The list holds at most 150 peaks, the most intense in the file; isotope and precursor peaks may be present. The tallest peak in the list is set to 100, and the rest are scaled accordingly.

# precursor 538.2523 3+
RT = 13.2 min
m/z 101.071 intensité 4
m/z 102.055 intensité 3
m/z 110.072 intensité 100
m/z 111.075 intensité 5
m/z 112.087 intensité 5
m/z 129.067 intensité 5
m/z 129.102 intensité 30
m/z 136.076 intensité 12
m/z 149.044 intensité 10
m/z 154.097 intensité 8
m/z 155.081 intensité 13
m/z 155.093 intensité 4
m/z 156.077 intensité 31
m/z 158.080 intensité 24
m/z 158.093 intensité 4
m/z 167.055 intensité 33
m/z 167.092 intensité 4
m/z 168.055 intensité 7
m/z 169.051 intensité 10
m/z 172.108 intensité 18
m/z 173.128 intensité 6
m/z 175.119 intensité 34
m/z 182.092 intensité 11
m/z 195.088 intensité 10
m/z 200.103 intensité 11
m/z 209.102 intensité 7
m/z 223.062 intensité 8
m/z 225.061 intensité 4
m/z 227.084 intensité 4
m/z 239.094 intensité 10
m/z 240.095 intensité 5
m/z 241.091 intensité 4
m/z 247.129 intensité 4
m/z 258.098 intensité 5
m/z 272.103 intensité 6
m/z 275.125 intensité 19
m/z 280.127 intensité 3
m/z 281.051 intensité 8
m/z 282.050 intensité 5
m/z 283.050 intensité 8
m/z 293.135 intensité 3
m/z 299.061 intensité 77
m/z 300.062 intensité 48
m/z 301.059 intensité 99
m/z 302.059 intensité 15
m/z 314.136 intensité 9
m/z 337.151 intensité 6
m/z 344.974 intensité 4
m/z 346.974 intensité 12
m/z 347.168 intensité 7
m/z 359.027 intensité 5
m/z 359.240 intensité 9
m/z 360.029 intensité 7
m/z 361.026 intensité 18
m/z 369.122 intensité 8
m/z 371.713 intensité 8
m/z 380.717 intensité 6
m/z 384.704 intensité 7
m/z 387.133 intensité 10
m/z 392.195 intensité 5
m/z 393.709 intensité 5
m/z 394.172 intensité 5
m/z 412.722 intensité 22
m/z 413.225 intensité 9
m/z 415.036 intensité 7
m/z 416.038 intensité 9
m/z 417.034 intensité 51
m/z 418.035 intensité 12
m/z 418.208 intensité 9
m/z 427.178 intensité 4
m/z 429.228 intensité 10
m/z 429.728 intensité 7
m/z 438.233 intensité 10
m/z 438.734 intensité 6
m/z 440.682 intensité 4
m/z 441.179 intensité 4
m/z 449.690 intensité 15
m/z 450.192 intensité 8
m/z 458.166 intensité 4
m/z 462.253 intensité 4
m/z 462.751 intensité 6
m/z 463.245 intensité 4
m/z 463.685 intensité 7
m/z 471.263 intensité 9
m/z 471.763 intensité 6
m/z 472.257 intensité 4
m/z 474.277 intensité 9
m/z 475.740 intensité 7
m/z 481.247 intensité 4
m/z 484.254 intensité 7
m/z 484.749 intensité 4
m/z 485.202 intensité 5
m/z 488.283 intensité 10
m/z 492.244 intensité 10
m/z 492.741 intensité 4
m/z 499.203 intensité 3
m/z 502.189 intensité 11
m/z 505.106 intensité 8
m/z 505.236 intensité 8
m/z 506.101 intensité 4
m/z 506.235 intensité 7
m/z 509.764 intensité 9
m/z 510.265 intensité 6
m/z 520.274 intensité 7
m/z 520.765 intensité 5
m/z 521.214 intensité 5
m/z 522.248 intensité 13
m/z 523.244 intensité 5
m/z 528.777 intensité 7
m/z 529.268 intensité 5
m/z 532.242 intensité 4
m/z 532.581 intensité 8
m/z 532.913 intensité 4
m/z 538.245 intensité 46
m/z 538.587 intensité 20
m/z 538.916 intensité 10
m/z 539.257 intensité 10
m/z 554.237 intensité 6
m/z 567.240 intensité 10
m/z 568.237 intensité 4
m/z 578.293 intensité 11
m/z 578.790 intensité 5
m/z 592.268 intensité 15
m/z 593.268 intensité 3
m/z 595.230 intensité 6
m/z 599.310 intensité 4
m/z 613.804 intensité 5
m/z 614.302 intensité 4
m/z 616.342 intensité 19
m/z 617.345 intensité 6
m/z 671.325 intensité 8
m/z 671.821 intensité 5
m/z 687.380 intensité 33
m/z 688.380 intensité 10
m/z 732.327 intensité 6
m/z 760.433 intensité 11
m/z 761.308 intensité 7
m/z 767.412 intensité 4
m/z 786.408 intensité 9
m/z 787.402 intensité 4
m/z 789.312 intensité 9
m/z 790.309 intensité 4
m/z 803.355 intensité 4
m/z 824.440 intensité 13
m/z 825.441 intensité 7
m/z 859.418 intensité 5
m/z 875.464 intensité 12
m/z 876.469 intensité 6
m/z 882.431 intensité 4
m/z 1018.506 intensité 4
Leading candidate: C(+39.99)KDAHGHHAQEALR
Reliability: likely, 75%
Close rivals: another sequence or form (long shot, 25%)
Interpreted peaks:
175.12	y1
359.24	y3
488.28	y4
616.34	y5
687.38	y6
824.44	y7
412.72	y7++
481.25	y8++
509.76	y9++
578.29	y10++
613.80	y11++
671.33	y12++
272.10	b2
387.13	b3
458.17	b4
595.23	b5
789.31	b7
463.69	b8++
499.20	b9++
158.09	y1-NH3
599.31	y5-NH3
369.12	b3-H2O
554.24	b10-H2O++
532.58	precursor-NH3+++
101.07	imm Q
102.06	imm E
110.07	imm H
112.09	imm R-NH3
111.08	imm H isotope
413.23	y7++ isotope
510.27	y9++ isotope
532.91	precursor-NH3+++ isotope
578.79	y10++ isotope
614.30	y11++ isotope
617.35	y5 isotope
671.82	y12++ isotope
688.38	y6 isotope
790.31	b7 isotope
825.44	y7 isotope

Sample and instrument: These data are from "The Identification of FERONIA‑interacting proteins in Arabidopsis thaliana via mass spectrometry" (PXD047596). The sample is from Arabidopsis thaliana. Enzyme used for proteolysis: trypsin. Data were collected with HCD fragmentation on Q Exactive HF-X.